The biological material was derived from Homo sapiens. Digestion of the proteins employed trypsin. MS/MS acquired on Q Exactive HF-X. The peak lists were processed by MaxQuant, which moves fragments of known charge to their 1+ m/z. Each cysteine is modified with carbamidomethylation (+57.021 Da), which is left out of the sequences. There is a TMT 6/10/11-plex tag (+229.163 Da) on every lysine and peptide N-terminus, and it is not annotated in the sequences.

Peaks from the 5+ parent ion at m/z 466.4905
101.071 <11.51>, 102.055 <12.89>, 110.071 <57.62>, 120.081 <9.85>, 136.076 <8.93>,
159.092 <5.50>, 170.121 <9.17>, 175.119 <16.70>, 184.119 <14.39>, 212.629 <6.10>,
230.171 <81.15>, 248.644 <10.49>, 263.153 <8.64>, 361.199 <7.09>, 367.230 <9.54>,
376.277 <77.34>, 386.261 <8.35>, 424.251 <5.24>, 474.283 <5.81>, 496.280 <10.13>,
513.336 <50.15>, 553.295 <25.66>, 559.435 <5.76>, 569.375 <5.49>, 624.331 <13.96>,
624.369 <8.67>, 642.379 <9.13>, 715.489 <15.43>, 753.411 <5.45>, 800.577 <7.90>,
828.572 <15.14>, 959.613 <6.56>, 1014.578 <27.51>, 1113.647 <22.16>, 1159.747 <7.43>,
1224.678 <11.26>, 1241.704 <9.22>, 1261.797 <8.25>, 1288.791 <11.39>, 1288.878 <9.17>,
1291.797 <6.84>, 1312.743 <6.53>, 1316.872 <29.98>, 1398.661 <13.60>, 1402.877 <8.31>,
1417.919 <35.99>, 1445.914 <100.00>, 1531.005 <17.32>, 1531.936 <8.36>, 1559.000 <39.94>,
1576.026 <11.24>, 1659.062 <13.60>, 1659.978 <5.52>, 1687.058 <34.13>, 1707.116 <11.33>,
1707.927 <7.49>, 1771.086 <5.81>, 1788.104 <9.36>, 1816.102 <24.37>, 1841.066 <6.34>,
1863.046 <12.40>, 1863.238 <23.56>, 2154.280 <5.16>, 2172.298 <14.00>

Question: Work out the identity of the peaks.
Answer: imm Q (101.071), imm E (102.055), imm H (110.071), whole tag (230.171), y(1) (376.277), y(2) (513.336), a(1) (559.435), y(3)-18 (624.369), y(3) (642.379), b(2) (715.489), y(4)-17 (753.411), a(3) (800.577), b(3) (828.572), b(4) (959.613), a(5) (1288.878), b(5) (1316.872), a(6) (1417.919), b(6) (1445.914), a(7) (1531.005), b(7) (1559.000), a(8) (1659.062), b(8) (1687.058), a(9) (1788.104), b(9) (1816.102)

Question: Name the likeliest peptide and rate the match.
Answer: KQIMKEIQEHK, 99%

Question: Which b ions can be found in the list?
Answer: b2, b3, b4, b5, b6, b7, b8 and b9.

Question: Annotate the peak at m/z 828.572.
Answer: mz=828.572; ion=b(3); description=the first 3 residues (KQI), charge 1+

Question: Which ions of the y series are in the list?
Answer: y1, y2 and y3.

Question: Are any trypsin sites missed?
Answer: 2 altogether: after K1 and K5.